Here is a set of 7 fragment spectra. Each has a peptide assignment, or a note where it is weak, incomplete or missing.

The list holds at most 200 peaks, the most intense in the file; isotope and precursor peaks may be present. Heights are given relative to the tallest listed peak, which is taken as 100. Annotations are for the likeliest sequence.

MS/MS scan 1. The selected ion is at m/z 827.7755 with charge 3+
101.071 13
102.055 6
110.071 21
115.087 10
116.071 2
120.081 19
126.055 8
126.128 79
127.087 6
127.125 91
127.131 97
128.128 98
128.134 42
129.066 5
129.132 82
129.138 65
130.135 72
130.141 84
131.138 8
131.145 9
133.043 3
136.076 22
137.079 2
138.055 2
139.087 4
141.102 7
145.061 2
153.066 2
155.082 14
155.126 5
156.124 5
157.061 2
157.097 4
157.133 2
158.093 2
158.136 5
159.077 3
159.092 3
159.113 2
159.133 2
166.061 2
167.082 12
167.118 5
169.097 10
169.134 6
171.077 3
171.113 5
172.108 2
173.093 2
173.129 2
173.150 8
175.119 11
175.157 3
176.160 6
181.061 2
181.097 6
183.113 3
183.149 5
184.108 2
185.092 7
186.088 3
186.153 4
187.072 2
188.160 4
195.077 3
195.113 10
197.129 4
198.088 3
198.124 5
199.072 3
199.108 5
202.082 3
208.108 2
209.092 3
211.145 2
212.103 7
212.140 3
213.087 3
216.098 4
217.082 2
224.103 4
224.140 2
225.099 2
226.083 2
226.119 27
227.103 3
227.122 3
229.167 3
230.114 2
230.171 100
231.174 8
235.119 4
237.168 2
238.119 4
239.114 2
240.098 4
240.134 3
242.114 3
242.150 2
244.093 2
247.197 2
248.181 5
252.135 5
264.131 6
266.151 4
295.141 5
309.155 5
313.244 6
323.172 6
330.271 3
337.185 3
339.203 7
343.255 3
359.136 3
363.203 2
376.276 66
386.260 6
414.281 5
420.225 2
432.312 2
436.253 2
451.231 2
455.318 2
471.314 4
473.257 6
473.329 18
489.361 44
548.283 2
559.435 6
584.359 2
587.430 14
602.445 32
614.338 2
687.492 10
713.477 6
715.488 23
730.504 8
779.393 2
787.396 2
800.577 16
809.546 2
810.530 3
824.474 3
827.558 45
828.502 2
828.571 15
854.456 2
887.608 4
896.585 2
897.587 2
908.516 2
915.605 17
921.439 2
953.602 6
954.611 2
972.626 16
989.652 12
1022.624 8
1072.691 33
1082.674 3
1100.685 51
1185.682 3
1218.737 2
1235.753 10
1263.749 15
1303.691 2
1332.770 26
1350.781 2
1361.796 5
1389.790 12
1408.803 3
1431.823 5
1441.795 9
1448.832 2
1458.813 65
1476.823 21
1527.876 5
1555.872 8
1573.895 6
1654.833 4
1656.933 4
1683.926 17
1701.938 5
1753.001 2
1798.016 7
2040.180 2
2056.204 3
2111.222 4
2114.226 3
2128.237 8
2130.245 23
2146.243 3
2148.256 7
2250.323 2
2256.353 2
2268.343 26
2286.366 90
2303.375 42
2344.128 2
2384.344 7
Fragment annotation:
376.276 y1
489.361 y2
602.445 y3
730.504 y4
414.281 y5^2
587.430 b1
715.488 b2
915.605 b4
972.626 b5
1100.685 b6
1263.749 b7
713.477 y4-NH3
810.530 y5-NH3
896.585 y6-H3PO4
953.602 y7-H3PO4
897.587 b4-H2O
1082.674 b6-H2O
1332.770 b8-H3PO4
1389.790 b9-H3PO4
559.435 a1
687.492 a2
800.577 a3
887.608 a4
1072.691 a6
1235.753 a7
339.203 int. PQL
101.071 imm Q
136.076 imm Y
230.171 whole tag
126.128 reporter
127.125 reporter
127.131 reporter
128.128 reporter
128.134 reporter
129.132 reporter
129.138 reporter
130.135 reporter
130.141 reporter
131.138 reporter
131.145 reporter
137.079 imm Y isotope
231.174 whole tag isotope
954.611 y7-H3PO4 isotope
Best candidate: [TMT6plex]-K[TMT6plex]QISGQYS[Phospho]GS[Phospho]PQLLK[TMT6plex] - 99%
Formula: C96[13C]12H182N23[15N]3O35P2 | Mass error: -0.1 ppm | Protein: Dedicator of cytokinesis protein 7 (DOCK7, Q96N67) | Neutral mass: 2480.305 Da

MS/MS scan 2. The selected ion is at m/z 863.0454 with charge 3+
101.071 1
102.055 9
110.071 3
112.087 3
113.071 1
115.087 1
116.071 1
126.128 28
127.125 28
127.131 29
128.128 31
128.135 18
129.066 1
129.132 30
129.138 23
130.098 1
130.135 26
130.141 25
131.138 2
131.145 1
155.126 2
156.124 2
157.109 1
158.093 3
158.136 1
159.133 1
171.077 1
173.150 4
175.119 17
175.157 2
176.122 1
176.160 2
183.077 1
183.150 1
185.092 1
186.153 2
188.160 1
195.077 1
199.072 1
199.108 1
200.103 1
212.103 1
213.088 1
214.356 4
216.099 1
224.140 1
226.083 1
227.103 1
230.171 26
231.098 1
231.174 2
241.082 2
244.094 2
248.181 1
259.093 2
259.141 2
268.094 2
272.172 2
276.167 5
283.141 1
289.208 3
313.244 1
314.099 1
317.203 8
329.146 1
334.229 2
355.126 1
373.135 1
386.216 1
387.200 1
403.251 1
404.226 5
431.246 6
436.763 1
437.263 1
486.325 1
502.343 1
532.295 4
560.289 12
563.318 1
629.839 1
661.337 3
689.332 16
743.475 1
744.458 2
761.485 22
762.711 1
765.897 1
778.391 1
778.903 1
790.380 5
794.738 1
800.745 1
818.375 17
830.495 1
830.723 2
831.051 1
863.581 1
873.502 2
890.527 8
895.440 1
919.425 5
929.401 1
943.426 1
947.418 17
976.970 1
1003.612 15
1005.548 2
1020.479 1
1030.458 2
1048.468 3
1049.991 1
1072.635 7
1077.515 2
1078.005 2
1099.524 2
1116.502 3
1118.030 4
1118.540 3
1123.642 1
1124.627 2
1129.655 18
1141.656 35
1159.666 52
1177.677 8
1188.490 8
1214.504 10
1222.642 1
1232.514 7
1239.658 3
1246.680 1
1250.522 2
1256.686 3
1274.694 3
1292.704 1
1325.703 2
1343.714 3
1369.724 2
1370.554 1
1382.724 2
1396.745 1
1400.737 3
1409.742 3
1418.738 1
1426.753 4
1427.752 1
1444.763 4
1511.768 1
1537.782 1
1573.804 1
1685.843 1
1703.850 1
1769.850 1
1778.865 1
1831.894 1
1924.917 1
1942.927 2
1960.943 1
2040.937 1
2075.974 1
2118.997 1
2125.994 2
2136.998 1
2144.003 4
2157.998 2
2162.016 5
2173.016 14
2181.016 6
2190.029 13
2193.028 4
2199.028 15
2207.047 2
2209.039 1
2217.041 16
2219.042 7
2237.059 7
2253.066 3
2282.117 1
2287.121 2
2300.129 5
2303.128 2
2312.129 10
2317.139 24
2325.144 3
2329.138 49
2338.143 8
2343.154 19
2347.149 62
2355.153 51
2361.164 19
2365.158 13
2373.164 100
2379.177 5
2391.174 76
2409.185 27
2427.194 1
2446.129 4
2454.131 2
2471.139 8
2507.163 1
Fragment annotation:
175.119 y1
276.167 y2
404.226 y3
761.485 y4
890.527 y5
1003.612 y6
317.203 b1
431.246 b2
560.289 b3
689.332 b4
818.375 b5
947.418 b6
1048.468 b7
157.109 y1-H2O
158.093 y1-NH3
259.141 y2-NH3
386.216 y3-H2O
387.200 y3-NH3
743.475 y4-H2O
744.458 y4-NH3
873.502 y5-NH3
436.763 y5-H2O^2
1072.635 y7-H3PO4
1159.666 y8-H3PO4
1274.694 y9-H3PO4
929.401 b6-H2O
1030.458 b7-H2O
1232.514 b9-H3PO4
289.208 a1
403.251 a2
532.295 a3
661.337 a4
790.380 a5
919.425 a6
355.126 int. NEE-H2O
373.135 int. NEE
101.071 imm Q
102.055 imm E
112.087 imm R-NH3
230.171 whole tag
126.128 reporter
127.125 reporter
127.131 reporter
128.128 reporter
128.135 reporter
129.132 reporter
129.138 reporter
130.135 reporter
130.141 reporter
131.138 reporter
131.145 reporter
176.122 y1 isotope
231.174 whole tag isotope
Best candidate: [TMT6plex]-SNEEEETS[Phospho]DSS[Phospho]LEK[TMT6plex]QTR - 90%
Formula: C92[13C]8H167N25[15N]2O48P2 | Mass error: +0.1 ppm | Protein: Supervillin (SVIL, O95425) | Neutral mass: 2586.114 Da

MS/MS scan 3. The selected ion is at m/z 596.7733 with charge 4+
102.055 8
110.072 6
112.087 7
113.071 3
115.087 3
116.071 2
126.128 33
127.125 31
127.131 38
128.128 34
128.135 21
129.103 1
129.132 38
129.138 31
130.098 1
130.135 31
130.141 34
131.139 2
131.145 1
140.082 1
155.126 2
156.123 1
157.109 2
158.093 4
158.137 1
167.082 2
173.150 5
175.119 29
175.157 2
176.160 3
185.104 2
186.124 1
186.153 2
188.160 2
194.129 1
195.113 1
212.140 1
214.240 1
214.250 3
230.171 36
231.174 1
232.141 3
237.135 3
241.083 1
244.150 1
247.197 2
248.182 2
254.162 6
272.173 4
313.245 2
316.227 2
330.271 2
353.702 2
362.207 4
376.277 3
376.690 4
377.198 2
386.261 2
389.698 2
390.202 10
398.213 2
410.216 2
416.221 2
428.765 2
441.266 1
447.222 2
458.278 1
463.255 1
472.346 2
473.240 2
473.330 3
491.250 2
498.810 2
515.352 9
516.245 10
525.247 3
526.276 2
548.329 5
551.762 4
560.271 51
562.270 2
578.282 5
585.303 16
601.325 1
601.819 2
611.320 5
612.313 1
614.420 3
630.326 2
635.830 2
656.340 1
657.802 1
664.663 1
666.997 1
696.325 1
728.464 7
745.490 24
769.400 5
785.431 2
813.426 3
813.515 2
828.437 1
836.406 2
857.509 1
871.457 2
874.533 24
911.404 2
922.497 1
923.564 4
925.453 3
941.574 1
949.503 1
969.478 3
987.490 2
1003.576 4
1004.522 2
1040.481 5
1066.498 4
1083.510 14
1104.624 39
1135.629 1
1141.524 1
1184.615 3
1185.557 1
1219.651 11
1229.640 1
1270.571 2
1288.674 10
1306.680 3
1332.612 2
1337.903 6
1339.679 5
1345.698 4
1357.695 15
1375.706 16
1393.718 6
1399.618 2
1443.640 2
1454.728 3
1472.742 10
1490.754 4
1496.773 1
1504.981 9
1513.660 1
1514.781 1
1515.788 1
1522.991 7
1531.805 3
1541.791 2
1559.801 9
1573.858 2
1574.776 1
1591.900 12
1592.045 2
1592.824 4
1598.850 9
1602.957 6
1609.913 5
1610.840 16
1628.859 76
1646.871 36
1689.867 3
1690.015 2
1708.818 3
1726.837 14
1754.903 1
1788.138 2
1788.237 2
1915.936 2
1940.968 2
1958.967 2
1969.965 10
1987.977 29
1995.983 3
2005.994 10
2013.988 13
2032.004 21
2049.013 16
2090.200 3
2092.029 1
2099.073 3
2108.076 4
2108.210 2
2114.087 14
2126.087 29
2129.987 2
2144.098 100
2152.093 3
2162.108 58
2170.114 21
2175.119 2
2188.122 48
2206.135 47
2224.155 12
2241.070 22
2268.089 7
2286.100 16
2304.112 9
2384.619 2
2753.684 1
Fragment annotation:
175.119 y1
316.227 y3^2
745.490 y4
874.533 y5
1003.576 y6
1104.624 y7
1219.651 y8
1306.680 y9
1726.837 y12
390.202 b1
491.250 b2
911.404 b5
157.109 y1-H2O
158.093 y1-NH3
515.352 y2-NH3
614.420 y3-NH3
728.464 y4-NH3
857.509 y5-NH3
428.765 y5-H2O^2
601.325 y8-H2O^2
601.819 y8-NH3^2
1288.674 y9-H2O
1375.706 y10-H3PO4
1531.805 y11-H3PO4
1628.859 y12-H3PO4
1708.818 y12-H2O
473.240 b2-H2O
560.271 b3-H3PO4
813.426 b5-H3PO4
362.207 a1
463.255 a2
102.055 imm E
112.087 imm R-NH3
230.171 whole tag
126.128 reporter
127.125 reporter
127.131 reporter
128.128 reporter
128.135 reporter
129.132 reporter
129.138 reporter
130.135 reporter
130.141 reporter
131.139 reporter
131.145 reporter
231.174 whole tag isotope
Best candidate: [TMT6plex]-C[Carbamidomethyl]TS[Phospho]PRS[Phospho]SDTEENVK[TMT6plex]R - 60%; alternatively [TMT6plex]-C[Carbamidomethyl]TS[Phospho]PRSS[Phospho]DTEENVK[TMT6plex]R - 40%
Protein: Myc proto-oncogene protein (MYC, P01106) | Neutral mass: 2383.064 Da

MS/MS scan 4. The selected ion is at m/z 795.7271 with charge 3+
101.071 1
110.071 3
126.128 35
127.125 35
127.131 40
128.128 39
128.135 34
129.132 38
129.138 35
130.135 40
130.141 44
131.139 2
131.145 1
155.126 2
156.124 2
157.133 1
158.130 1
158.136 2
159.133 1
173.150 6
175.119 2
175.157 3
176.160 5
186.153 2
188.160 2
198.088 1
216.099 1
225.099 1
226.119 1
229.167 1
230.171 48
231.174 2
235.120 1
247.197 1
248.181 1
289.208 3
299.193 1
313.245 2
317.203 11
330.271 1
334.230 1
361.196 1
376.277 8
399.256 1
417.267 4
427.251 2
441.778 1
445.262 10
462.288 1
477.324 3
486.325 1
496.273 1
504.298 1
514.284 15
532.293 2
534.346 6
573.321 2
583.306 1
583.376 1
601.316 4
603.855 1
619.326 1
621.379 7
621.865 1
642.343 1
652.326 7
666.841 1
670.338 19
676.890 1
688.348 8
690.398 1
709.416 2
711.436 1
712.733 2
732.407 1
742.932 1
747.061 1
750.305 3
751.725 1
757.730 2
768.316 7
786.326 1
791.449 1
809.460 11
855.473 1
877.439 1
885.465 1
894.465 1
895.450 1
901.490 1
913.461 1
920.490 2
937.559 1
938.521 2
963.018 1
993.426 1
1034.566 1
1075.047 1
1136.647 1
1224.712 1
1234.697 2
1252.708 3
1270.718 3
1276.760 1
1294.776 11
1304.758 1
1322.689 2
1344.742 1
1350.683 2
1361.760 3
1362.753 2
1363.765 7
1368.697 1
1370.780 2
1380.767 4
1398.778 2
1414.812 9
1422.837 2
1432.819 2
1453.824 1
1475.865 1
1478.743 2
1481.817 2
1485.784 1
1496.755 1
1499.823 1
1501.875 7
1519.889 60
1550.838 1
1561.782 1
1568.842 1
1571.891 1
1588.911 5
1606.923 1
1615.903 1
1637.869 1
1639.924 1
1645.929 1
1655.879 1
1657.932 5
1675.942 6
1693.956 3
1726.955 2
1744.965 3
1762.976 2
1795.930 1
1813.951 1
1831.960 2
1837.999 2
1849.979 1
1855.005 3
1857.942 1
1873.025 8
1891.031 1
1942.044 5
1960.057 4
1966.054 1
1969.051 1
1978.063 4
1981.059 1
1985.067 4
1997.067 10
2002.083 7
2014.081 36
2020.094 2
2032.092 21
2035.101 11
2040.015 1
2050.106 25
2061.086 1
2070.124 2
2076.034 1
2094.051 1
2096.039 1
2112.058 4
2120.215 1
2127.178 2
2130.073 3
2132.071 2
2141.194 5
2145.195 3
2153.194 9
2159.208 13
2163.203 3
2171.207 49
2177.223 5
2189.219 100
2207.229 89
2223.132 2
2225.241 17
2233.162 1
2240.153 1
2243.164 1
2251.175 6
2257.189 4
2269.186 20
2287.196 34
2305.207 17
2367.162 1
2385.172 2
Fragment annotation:
376.277 y1
477.324 y2
534.346 y3
621.379 y4
809.460 y6
1294.776 y8
1422.837 y9
1519.889 y10
317.203 b1
445.262 b2
532.293 b3
690.398 y5-H2O
791.449 y6-H2O
920.490 y7-NH3
1276.760 y8-H2O
1501.875 y10-H2O
1588.911 y11-H3PO4
427.251 b2-H2O
514.284 b3-H2O
601.316 b4-H3PO4
768.316 b5-H3PO4
993.426 b7-H3PO4
1350.683 b8-H3PO4
1478.743 b9-H3PO4
877.439 b12-H3PO4^2
289.208 a1
417.267 a2
504.298 a3
2385.172 prec
583.376 int. PQK[TMT6plex]
711.436 int. PQK[TMT6plex]Q
101.071 imm Q
230.171 whole tag
126.128 reporter
127.125 reporter
127.131 reporter
128.128 reporter
128.135 reporter
129.132 reporter
129.138 reporter
130.135 reporter
130.141 reporter
131.139 reporter
131.145 reporter
231.174 whole tag isotope
Best candidate: [TMT6plex]-SQSS[Phospho]S[Phospho]PQK[TMT6plex]QTSSGTK[TMT6plex] - 75%; alternatively [TMT6plex]-SQS[Phospho]SS[Phospho]PQK[TMT6plex]QTSSGTK[TMT6plex] - 25%
Protein: Serine/arginine-rich splicing factor 12 (SRSF12, Q8WXF0) | Neutral mass: 2384.159 Da

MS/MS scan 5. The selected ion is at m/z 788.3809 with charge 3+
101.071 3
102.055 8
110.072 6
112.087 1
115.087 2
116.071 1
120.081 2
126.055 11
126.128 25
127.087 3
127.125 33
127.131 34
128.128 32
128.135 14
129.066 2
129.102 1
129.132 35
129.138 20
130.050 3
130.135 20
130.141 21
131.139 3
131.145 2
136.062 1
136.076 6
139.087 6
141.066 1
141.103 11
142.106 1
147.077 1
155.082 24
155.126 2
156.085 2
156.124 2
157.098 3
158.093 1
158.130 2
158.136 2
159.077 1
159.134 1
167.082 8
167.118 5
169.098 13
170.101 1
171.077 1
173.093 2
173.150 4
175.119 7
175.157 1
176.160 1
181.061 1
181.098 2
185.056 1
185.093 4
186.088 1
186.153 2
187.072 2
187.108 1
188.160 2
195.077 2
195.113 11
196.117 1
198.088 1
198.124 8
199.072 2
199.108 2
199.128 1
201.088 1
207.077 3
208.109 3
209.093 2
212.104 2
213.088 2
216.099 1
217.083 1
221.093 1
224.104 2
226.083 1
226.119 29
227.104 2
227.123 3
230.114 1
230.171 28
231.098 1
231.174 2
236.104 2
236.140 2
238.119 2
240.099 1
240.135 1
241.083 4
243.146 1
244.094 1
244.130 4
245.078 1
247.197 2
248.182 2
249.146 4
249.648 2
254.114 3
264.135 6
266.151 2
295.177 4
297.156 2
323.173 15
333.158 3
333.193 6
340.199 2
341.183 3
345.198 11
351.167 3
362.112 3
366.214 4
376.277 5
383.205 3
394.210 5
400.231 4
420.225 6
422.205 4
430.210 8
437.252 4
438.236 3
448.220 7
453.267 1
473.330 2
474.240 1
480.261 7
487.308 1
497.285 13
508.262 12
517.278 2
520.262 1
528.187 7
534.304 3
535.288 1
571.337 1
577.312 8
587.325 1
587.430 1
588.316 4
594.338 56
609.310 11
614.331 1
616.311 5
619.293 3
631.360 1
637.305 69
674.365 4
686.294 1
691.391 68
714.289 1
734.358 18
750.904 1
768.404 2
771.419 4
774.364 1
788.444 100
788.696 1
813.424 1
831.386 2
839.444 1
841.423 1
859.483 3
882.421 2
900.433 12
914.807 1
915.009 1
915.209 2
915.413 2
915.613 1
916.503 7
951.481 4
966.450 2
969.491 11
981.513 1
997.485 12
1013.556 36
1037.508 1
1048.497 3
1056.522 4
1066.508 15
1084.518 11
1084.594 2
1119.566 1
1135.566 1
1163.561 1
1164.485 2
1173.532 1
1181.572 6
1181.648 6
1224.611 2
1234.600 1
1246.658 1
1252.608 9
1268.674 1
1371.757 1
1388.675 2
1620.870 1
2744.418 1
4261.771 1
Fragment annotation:
175.119 y1
400.231 y3
497.285 y4
249.146 y4^2
594.338 y5
691.391 y6
859.483 y8
916.503 y9
1013.556 y10
1084.594 y11
1181.648 y12
1268.674 y13
345.198 b1
508.262 b2
637.305 b3
734.358 b4
158.093 y1-NH3
383.205 y3-NH3
577.312 y5-NH3
674.365 y6-NH3
771.419 y7-NH3
619.293 b3-H2O
900.433 b6-H3PO4
997.485 b7-H3PO4
1084.518 b8-H3PO4
1164.485 b8-H2O
1181.572 b9-H3PO4
1252.608 b10-H3PO4
609.310 a3
127.087 int. PG-CO
129.066 int. GA
141.103 int. PA-CO
155.082 int. PG
157.098 int. PS-CO
167.082 int. PS-H2O
167.118 int. PP-CO
169.098 int. PA
185.093 int. PS
195.113 int. PP
198.124 int. PQ-CO
199.108 int. EP-CO
209.093 int. EP-H2O
226.119 int. PQ
227.104 int. EP
266.151 int. PAP
297.156 int. APGA
323.173 int. PPQ
362.112 int. PPS[Phospho]
394.210 int. PAPGA
420.225 int. PPPQ
517.278 int. PPPPQ
614.331 int. PPPPPQ
101.071 imm Q
102.055 imm E
112.087 imm R-NH3
136.076 imm Y
230.171 whole tag
126.128 reporter
127.125 reporter
127.131 reporter
128.128 reporter
128.135 reporter
129.132 reporter
129.138 reporter
130.135 reporter
130.141 reporter
131.139 reporter
131.145 reporter
142.106 int. PA-CO isotope
156.085 int. PG isotope
170.101 int. PA isotope
196.117 int. PP isotope
199.128 int. PQ-CO isotope
227.123 int. PQ isotope
231.174 whole tag isotope
249.648 y4^2 isotope
Best candidate: [TMT6plex]-DYEPPS[Phospho]PSPAPGAPPPPPQR - 95%
Formula: C101[13C]4H157N25[15N]O34P | Mass error: +0.5 ppm | Protein: Afadin (AFDN, P55196) | Neutral mass: 2362.121 Da

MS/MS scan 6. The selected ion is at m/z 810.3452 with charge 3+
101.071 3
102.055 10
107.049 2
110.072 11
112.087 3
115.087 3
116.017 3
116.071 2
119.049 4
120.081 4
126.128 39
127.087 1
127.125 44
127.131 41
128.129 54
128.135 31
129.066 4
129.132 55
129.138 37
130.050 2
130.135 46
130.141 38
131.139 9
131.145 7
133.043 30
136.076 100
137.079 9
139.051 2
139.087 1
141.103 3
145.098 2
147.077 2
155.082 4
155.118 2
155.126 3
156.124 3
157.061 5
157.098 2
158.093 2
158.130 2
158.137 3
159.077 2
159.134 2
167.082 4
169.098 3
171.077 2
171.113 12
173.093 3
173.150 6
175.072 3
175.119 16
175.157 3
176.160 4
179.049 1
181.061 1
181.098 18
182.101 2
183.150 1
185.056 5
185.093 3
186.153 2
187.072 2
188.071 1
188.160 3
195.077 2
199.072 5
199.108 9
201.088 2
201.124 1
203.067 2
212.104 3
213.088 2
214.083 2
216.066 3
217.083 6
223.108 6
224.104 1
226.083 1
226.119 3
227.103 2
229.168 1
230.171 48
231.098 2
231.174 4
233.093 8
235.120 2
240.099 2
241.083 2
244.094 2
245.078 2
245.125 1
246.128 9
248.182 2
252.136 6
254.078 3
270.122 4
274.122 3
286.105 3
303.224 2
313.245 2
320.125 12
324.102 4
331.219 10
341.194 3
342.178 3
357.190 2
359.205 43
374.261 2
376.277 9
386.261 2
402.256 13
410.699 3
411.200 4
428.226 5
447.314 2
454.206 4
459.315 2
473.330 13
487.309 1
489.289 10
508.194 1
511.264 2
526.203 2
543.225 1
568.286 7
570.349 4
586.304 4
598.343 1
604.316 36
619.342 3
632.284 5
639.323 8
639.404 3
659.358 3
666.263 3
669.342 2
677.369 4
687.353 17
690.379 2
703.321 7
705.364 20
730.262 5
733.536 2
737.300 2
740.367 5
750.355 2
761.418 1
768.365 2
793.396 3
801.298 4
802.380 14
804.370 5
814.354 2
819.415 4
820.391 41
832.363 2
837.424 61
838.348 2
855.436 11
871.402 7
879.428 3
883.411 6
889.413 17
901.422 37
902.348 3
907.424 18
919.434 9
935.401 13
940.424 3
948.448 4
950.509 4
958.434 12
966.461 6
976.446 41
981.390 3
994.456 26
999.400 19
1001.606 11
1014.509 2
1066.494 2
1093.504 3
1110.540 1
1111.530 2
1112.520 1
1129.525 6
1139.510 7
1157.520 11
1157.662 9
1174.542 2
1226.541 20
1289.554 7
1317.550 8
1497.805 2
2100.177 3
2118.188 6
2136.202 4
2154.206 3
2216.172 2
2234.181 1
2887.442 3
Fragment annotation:
175.119 y1
359.205 y3
526.203 y4
730.262 y6
801.298 y7
902.348 y8
999.400 y9
331.219 b1
402.256 b2
489.289 b3
604.316 b4
705.364 b5
820.391 b6
907.424 b7
994.456 b8
1157.520 b9
1317.550 b10
158.093 y1-NH3
245.125 y2-NH3
341.194 y3-H2O
342.178 y3-NH3
428.226 y4-H3PO4
508.194 y4-H2O
632.284 y6-H3PO4
666.263 y6-CH4SO
703.321 y7-H3PO4
737.300 y7-CH4SO
804.370 y8-H3PO4
838.348 y8-CH4SO
901.422 y9-H3PO4
935.401 y9-CH4SO
981.390 y9-H2O
1014.509 y10-H3PO4
1174.542 y11-H3PO4
586.304 b4-H2O
687.353 b5-H2O
802.380 b6-H2O
889.413 b7-H2O
976.446 b8-H2O
1139.510 b9-H2O
303.224 a1
374.261 a2
677.369 a5
879.428 a7
966.461 a8
1129.525 a9
1289.554 a10
101.071 int. AG-CO
129.066 int. AG
145.098 int. TA-CO
147.077 int. SS-CO
155.082 int. TA-H2O
157.061 int. SS-H2O
157.098 int. PS-CO
159.077 int. AS
167.082 int. PS-H2O
171.113 int. PT-CO
173.093 int. TA
175.072 int. SS
181.098 int. PT-H2O
185.056 int. SD-H2O
185.093 int. PS
199.072 int. DT-H2O
199.108 int. PT
203.067 int. SD
217.083 int. DT
246.128 int. C[Carbamidomethyl]I-CO
274.122 int. C[Carbamidomethyl]I
324.102 int. YC[Carbamidomethyl]
112.087 imm R-NH3
133.043 imm C(cam)
136.076 imm Y
230.171 whole tag
126.128 reporter
127.125 reporter
127.131 reporter
128.129 reporter
128.135 reporter
129.132 reporter
129.138 reporter
130.135 reporter
130.141 reporter
131.139 reporter
131.145 reporter
137.079 imm Y isotope
182.101 int. PT-H2O isotope
231.174 whole tag isotope
Best candidate: [TMT6plex]-TASDTDSSYC[Carbamidomethyl]IPTAGM[Oxidation]S[Phospho]PSR - 99%
Formula: C92[13C]4H155N25[15N]O41PS2 | Mass error: +0.5 ppm | Protein: GRB2-associated-binding protein 1 (GAB1, Q13480) | Neutral mass: 2428.014 Da

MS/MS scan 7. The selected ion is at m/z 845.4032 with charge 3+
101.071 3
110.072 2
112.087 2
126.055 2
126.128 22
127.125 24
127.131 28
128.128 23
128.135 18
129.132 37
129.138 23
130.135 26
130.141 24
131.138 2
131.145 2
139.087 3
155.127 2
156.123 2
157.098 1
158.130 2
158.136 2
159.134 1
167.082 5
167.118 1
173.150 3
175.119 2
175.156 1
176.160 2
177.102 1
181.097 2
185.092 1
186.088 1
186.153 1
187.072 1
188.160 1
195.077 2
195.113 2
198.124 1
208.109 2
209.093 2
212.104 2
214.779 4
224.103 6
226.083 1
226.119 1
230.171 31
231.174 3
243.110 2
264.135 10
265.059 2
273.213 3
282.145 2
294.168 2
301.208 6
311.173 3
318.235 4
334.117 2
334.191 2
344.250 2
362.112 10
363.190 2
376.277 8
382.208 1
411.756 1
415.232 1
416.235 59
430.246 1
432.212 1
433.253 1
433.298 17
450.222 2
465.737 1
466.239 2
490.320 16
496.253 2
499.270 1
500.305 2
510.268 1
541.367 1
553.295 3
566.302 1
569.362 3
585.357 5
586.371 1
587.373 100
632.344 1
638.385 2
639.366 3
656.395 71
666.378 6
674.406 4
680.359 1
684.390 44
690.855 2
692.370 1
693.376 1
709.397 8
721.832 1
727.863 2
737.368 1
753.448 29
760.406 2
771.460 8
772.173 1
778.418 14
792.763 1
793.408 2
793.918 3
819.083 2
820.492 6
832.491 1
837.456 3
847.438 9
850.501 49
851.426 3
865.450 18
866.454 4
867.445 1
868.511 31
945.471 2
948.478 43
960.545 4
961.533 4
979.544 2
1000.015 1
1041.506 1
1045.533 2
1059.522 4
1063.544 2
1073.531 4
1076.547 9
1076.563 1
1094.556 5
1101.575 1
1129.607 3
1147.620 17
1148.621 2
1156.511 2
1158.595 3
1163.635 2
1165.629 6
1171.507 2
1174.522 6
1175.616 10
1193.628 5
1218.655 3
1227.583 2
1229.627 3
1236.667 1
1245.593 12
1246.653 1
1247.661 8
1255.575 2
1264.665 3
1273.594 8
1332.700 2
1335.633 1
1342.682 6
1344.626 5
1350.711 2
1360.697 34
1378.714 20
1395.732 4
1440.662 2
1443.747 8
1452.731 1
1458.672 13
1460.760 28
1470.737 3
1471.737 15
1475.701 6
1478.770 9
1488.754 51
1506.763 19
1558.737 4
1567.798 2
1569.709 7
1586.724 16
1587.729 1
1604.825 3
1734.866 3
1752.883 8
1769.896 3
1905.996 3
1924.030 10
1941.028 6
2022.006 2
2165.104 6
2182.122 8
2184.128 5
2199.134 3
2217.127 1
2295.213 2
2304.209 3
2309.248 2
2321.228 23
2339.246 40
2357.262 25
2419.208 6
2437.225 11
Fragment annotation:
376.277 y1
433.298 y2
490.320 y3
587.373 y4
851.426 y6
948.478 y7
1076.547 y8
1360.697 y11
301.208 b1
416.235 b2
553.295 b3
709.397 b4
1174.522 b8
1273.594 b9
1344.626 b10
1458.672 b11
1586.724 b12
569.362 y4-H2O
656.395 y5-H3PO4
753.448 y6-H3PO4
850.501 y7-H3PO4
465.737 y7-H2O^2
1163.635 y10-H3PO4
1342.682 y11-H2O
692.370 b4-NH3
778.418 b5-H2O
865.450 b6-H3PO4
1156.511 b8-H2O
1175.616 b9-H3PO4
1255.575 b9-H2O
1246.653 b10-H3PO4
1440.662 b11-H2O
1488.754 b12-H3PO4
1569.709 b12-NH3
793.408 b13-H3PO4^2
273.213 a1
1245.593 a9
1558.737 a12
167.118 int. PP-CO
186.088 int. AN
195.113 int. PP
198.124 int. QP-CO
212.104 int. PN
226.119 int. QP
243.110 int. NQ
265.059 int. S[Phospho]P
294.168 int. HR
311.173 int. PNV
362.112 int. PPS[Phospho]
382.208 int. PNVA
496.253 int. PNVAN
101.071 imm Q
110.072 imm H
112.087 imm R-NH3
230.171 whole tag
126.128 reporter
127.125 reporter
127.131 reporter
128.128 reporter
128.135 reporter
129.132 reporter
129.138 reporter
130.135 reporter
130.141 reporter
131.138 reporter
131.145 reporter
231.174 whole tag isotope
466.239 y7-H2O^2 isotope
866.454 b6-H3PO4 isotope
1587.729 b12 isotope
Best candidate: [TMT6plex]-ADHRSS[Phospho]PNVANQPPS[Phospho]PGGK[TMT6plex] - 50%; alternatively [TMT6plex]-ADHRS[Phospho]SPNVANQPPS[Phospho]PGGK[TMT6plex] - 45%
Protein: Afadin (AFDN, P55196) | Neutral mass: 2533.188 Da

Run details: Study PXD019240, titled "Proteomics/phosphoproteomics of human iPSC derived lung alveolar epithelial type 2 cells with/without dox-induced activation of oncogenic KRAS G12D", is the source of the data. Source species: Homo sapiens. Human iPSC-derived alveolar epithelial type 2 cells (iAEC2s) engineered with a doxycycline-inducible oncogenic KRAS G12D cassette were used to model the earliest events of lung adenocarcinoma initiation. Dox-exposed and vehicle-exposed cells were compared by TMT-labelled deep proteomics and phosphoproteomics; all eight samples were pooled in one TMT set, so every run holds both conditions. Digested with trypsin. The mass spectrometer used for acquisition was Q Exactive HF-X. Where isotope peaks gave a fragment's charge, it was converted to its singly charged m/z.